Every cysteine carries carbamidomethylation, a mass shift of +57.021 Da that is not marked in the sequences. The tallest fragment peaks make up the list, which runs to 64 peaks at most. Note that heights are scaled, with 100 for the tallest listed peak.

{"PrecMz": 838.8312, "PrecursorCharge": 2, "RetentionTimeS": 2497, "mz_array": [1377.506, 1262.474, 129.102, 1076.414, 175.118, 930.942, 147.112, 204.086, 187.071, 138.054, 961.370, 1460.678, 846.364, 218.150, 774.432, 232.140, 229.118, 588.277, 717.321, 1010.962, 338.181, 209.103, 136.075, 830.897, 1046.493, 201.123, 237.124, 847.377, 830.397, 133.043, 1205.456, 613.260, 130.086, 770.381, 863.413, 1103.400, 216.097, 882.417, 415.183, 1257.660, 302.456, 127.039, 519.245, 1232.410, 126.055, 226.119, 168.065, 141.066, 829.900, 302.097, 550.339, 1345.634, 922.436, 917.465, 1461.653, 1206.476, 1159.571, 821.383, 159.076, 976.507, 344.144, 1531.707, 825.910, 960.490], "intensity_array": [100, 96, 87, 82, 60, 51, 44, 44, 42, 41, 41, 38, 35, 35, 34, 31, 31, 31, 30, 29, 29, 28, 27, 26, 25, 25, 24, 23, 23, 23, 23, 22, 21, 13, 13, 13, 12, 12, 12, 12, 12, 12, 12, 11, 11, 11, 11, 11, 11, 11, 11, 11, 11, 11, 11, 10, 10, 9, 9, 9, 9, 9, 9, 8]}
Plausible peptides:
1. ADIDGEDDEESYYR [99%]
Cleavages seen: 10 of 13
Order not shown by the fragments: A1-D2, S11-Y12
What each peak is:
mz,ion
175.12,y1 +R
338.18,y2 +Y
588.28,y4 +SY
717.32,y5 +E
846.36,y6 +E
1076.41,y8 +DD
1205.46,y9 +E
1262.47,y10 +G
1377.51,y11 +D
187.07,b2 +AD
415.18,b4 +ID
159.08,a2
302.10,DGE internal
344.14,DID internal
136.08,imm. Y
Looks chimeric with: REEQVQFELGEDAK (2+, m/z 839.41): y1 147.11, y2 218.15, b6 770.38, b8 1046.49, b9 1159.57, b11 1345.63, b13 1531.71

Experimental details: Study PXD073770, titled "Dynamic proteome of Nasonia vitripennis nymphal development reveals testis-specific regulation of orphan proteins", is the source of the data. Sample organism: Nasonia vitripennis. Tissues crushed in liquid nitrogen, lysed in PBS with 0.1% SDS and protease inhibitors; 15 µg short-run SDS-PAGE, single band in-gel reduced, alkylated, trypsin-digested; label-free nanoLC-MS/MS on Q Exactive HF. The protease used was trypsin. Data acquired on Q Exactive HF.